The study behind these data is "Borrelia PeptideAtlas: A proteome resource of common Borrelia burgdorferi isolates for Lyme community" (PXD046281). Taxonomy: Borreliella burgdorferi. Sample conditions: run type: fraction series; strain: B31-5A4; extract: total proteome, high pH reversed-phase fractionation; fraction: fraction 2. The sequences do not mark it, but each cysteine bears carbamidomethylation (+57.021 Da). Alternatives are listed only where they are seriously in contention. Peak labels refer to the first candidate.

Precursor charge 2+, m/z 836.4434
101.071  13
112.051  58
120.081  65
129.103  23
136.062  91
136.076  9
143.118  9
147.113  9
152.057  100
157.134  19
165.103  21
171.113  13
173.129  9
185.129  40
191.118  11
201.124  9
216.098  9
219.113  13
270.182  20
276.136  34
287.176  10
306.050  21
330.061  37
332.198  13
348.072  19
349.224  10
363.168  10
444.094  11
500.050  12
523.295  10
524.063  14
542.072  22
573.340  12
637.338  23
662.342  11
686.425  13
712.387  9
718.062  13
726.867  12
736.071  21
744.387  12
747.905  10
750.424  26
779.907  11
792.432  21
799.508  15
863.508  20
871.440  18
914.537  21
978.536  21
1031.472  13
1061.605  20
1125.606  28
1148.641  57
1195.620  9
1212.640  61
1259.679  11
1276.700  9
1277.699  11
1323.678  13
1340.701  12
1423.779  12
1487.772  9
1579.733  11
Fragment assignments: {"101.07": "immonium Q", "120.08": "immonium F", "129.10": "y1-H2O", "147.11": "y1", "157.13": "a2", "185.13": "b2", "332.20": "b3", "363.17": "internal FQS", "523.30": "y4", "573.34": "y5-CH4SO", "637.34": "y5", "662.34": "y11-NH3 2+", "686.43": "y6-CH4SO", "712.39": "y12-CH4SO 2+", "744.39": "y12 2+", "747.91": "y13-CH4SO 2+", "750.42": "y6", "779.91": "y13 2+", "799.51": "y7-CH4SO", "863.51": "y7", "914.54": "y8-CH4SO", "978.54": "y8", "1061.61": "y9-CH4SO", "1125.61": "y9", "1148.64": "y10-CH4SO", "1195.62": "y10-NH3", "1212.64": "y10", "1276.70": "y11-CH4SO", "1277.70": "y11-CH4SO iso1", "1323.68": "y11-NH3", "1340.70": "y11", "1423.78": "y12-CH4SO", "1487.77": "y12"}
Likeliest peptide: IAFQSFDILNTM[+15.9949]KK, 99%
Formula: C76H122N18O22S
Monoisotopic mass: 1670.8702 Da
Share of listed intensity explained: 49%
Cleavages seen: 11 of 13
Precursor neutral mass: 1670.872 Da
Order not fixed by the main ion series: T11-K13